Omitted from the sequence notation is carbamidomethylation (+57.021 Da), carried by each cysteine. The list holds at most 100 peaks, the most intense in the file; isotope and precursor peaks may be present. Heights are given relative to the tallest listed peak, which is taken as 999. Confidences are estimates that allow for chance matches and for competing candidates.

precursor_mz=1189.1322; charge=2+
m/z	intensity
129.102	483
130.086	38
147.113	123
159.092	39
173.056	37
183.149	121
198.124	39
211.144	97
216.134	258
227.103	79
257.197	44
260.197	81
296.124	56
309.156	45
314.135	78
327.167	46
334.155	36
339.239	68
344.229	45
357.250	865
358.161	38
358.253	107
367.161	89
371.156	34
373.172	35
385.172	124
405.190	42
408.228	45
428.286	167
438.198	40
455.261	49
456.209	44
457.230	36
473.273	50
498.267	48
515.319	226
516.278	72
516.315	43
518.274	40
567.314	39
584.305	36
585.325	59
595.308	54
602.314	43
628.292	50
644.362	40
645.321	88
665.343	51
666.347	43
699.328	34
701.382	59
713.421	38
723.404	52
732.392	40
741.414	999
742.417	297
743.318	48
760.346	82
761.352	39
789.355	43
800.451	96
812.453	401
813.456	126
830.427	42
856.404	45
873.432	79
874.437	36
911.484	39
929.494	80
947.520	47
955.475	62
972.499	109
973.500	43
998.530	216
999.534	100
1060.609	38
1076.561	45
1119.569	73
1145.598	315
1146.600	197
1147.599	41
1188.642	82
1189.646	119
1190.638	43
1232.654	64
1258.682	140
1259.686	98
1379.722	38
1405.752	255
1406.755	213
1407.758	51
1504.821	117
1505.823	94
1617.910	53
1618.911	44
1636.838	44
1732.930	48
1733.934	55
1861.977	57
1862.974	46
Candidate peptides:
#1 [Carbamyl]-ESKKEDLVFIFWAPESAPLK | 99%
Formula: C112H169N25O32
Theoretical neutral mass: 2376.2365 Da
Precursor mass error: +5.6 ppm
Matched intensity: 86%
Identified fragments: y7 at 741.414 | y3 at 357.250 | y1-H2O at 129.102 | y8 at 812.453 | y10 at 1145.598 | y7 M+1 at 742.417 | int(SK) at 216.134 | y12 at 1405.752 | y5 at 515.319 | y9 at 998.530 | y12 M+1 at 1406.755 | y10 M+1 at 1146.600 | y4 at 428.286 | y11 at 1258.682 | y8 M+1 at 813.456 | int(APES) at 385.172 | y1 at 147.113 | int(PL-CO) at 183.149 | y13 at 1504.821 | b8 at 972.499 | y3 M+1 at 358.253 | y9 M+1 at 999.534 | y11 M+1 at 1259.686 | int(PL) at 211.144 | y14-H2O^2 at 800.451 | y13 M+1 at 1505.823 | b5 at 645.321 | b6 at 760.346 | y2 at 260.197 | int(PE) at 227.103 | b7 at 873.432 | int(PES) at 314.135 | b9 at 1119.569 | b4 at 516.278 | y3-H2O at 339.239 | b10 at 1232.654 | b8-NH3 at 955.475 | y16 at 1861.977 | int(PES-H2O) at 296.124 | y15 M+1 at 1733.934 | int(PESAPL) at 595.308 | y14 at 1617.910 | y7-H2O at 723.404 | y12 M+2 at 1407.758 | b5-NH3 at 628.292 | int(SKKE) at 473.273 | b4-H2O at 498.267 | b6-NH3 at 743.318 | y15 at 1732.930 | y16 M+1 at 1862.974 | b7-NH3 at 856.404 | int(SKK) at 344.229 | int(FIF) at 408.228 | y14 M+1 at 1618.911 | b13 at 1636.838 | int(KK) at 257.197 | b8 M+1 at 973.500 | int(FWA) at 405.190 | y10 M+2 at 1147.599 | int(IFWA) at 518.274 | y6 at 644.362 | immonium W at 159.092 | b6 M+1 at 761.352 | int(SK-H2O) at 198.124 | y1-NH3 at 130.086 | int(EDL) at 358.161 | b11 at 1379.722 | b1 at 173.056 | int(FW) at 334.155 | int(EDLV) at 457.230 | b7 M+1 at 874.437 | int(KED) at 373.172 | b3-NH3 at 371.156

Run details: The analysed material came from Homo sapiens. Recorded for this sample: clinical group: histologically normal; time: adult; material: natural killer cells; extract: basic reversed-phase peptide fractionation; method: basic reversed-phase fractionation, LTQ Orbitrap Elite; fraction: 26. Proteins were proteolysed with trypsin. Peptides were fragmented with HCD.